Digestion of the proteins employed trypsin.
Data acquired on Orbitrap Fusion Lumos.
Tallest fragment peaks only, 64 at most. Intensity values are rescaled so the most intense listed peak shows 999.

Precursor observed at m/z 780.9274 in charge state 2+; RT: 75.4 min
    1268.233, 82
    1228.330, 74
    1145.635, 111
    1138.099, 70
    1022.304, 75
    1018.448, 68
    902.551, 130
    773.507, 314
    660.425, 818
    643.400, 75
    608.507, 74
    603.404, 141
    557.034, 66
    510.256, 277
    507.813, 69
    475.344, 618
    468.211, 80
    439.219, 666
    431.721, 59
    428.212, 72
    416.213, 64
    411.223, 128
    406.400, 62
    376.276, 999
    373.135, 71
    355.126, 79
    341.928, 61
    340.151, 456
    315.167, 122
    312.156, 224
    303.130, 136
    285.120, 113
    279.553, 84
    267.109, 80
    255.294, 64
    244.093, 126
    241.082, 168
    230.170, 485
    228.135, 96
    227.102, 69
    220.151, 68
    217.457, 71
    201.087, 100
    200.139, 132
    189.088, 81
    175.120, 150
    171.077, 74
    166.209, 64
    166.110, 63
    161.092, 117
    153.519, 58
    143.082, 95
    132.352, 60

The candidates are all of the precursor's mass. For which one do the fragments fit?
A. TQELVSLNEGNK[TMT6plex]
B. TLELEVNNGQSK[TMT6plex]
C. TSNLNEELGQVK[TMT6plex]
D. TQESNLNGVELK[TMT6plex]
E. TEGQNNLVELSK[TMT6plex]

It's C: TSNLNEELGQVK[TMT6plex]. Matching the b and y ions to the spectrum gives 1 for A, 1 for B, 10 for C, 1 for D and 1 for E.

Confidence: very high, 99%
Matched peaks: 376.28 y1 | 475.34 y2 | 603.40 y3 | 660.43 y4 | 773.51 y5 | 902.55 y6 | 1145.64 y8 | 189.09 b2 | 303.13 b3 | 416.21 b4 | 643.40 y4-NH3 | 171.08 b2-H2O | 285.12 b3-H2O | 161.09 a2 | 200.14 internal NL-CO | 228.14 internal NL | 244.09 internal NE | 315.17 internal SNL | 355.13 internal NEE-H2O | 373.14 internal NEE | 428.21 internal ELGQ | 230.17 intact tag